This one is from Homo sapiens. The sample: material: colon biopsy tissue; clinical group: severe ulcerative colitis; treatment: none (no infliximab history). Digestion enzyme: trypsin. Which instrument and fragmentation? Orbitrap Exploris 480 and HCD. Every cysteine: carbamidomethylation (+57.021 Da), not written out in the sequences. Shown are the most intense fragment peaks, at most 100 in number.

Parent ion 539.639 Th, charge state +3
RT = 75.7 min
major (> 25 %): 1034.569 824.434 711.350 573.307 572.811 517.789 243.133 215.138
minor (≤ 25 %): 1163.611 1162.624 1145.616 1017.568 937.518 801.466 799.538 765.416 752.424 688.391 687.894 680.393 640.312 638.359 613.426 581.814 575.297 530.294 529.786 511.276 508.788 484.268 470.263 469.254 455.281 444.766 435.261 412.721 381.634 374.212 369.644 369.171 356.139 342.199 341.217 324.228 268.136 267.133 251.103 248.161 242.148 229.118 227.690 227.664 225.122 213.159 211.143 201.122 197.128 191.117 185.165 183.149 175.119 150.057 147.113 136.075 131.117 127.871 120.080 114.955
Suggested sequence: IEVLQPLIAEHQAR
Confidence in the match: almost certain
Alternatives: none
Mods: none
Formula: C72H121N21O21
Monoisotopic mass: 1615.9046 Da
Share of listed intensity explained: 78%
Bonds covered: 11 of 13
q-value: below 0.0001
Protein: Tryptophan--tRNA ligase, cytoplasmic (WARS1, P23381)
Residues: 435-448
Cleavage: one end was not made by the enzyme
Order not fixed by the main ion series: I1-E2, Q12-A13
Matched peaks:
m/z 175.119: y1
m/z 183.149: internal PL-CO
m/z 185.165: internal VL-CO
m/z 201.122: internal EV-CO
m/z 211.143: internal PL
m/z 213.159: internal VL
m/z 215.138: a2
m/z 225.122: b2-H2O
m/z 229.118: internal EV
m/z 242.148: internal LQ
m/z 243.133: b2
m/z 324.228: internal PLI
m/z 341.217: internal VLQ
m/z 342.199: b3
m/z 374.212: y3
m/z 412.721: y7 2+
m/z 455.281: b4
m/z 508.788: y9-H2O 2+
m/z 511.276: y4
m/z 517.789: y9 2+
m/z 572.811: y10-H2O 2+
m/z 573.307: y10-NH3 2+
m/z 581.814: y10 2+
m/z 638.359: y11 2+
m/z 640.312: y5
m/z 680.393: b6
m/z 687.894: y12 2+
m/z 711.350: y6
m/z 824.434: y7
m/z 937.518: y8
m/z 1034.569: y9
m/z 1162.624: y10